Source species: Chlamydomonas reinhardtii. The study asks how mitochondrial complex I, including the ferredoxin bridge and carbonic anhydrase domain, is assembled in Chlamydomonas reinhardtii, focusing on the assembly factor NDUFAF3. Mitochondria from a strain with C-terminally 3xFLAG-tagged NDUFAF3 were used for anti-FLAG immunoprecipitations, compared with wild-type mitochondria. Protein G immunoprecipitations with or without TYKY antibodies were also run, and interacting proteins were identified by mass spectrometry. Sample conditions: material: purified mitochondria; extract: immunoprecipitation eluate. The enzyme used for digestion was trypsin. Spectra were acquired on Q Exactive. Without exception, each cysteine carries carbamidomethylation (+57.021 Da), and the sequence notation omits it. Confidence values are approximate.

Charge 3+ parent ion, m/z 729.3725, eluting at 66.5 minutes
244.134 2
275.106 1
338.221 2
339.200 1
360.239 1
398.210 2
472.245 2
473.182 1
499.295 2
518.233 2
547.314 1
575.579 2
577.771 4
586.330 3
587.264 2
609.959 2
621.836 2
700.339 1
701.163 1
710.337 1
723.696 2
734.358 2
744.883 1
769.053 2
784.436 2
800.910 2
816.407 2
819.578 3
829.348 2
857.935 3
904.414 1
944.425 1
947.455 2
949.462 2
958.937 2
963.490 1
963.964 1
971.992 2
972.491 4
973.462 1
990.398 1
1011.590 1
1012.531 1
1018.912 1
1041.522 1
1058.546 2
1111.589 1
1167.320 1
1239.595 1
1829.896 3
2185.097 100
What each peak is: 1058.55 = y9; 586.33 = y10^2; 621.84 = y11^2; 857.94 = y15^2; 1829.90 = y16; 971.99 = y17^2; 244.13 = b2; 472.25 = b4; 587.26 = b5; 700.34 = b6; 944.43 = b8; 784.44 = y7-H2O; 1041.52 = y9-NH3; 963.49 = y17-NH3^2; 339.20 = b3-H2O; 1239.60 = b11-NH3; 723.70 = precursor-NH3^3; 972.49 = y17^2 iso1
ID: N(deam)KLN(deam)DLEDALQQAKEDLAR
Reliability: 85%
Next best: something else (15%)
Modified residues: deamidation on N1 and deamidation on N4
Molecular formula: C91H152N26O36
Precursor mass error: +4.3 ppm
Explained intensity: 19%
Backbone bonds with an ion: 8 of 18
Protein: Keratin, type II cytoskeletal 1 (KRT1, P04264)
Protein positions: 442-460
Measured neutral mass: 2185.096 Da
Residues whose order the peaks leave open: N1-K2, E7-D8, Q11-R19